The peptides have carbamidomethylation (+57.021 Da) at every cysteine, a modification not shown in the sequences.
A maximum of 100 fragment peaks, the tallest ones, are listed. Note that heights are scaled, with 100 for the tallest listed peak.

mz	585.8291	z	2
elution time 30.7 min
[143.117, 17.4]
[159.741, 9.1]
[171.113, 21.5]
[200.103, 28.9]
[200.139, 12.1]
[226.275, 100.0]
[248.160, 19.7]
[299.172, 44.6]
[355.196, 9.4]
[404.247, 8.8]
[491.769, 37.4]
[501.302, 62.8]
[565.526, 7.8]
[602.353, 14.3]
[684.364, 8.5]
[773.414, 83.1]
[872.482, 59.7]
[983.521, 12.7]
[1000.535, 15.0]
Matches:
1. VAQVGNTPGVTK [0.99]
Monoisotopic mass: 1169.6404 Da | Backbone bonds with an ion: 7 of 11 | From protein: CP-type G domain-containing protein (CHLRE_12g533050v5, A0A2K3D4Y7) | Location: 322-333 | Species: Chlamydomonas reinhardtii | Order not fixed by the main ion series: V1-A2, G5-N6, G9-V10, T11-K12
Marked peaks: 143.117 = a2, 171.113 = b2, 200.103 = int. AQ, 248.160 = y2, 299.172 = b3, 355.196 = int. TPGV, 404.247 = y4, 491.769 = y10-18^2, 501.302 = y5, 602.353 = y6, 773.414 = y8, 872.482 = y9, 983.521 = y10-17, 1000.535 = y10

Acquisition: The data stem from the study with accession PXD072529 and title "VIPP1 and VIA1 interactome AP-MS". The study covers Synechocystis sp. PCC 6803 and Chlamydomonas reinhardtii. Digitonin lysis, anti-VIPP1 (Protein A Dynabeads) or anti-FLAG M2 immunoprecipitation, SDS-PAGE, in-gel reduction, alkylation and trypsin digestion; nano-LC C18 with Orbitrap Exploris 480 FAIMS DDA or Orbitrap Astral DIA. Sample details: extract: co-immunoprecipitation eluate, in-gel trypsin digest. The digest was prepared with trypsin. Spectra were acquired by HCD fragmentation.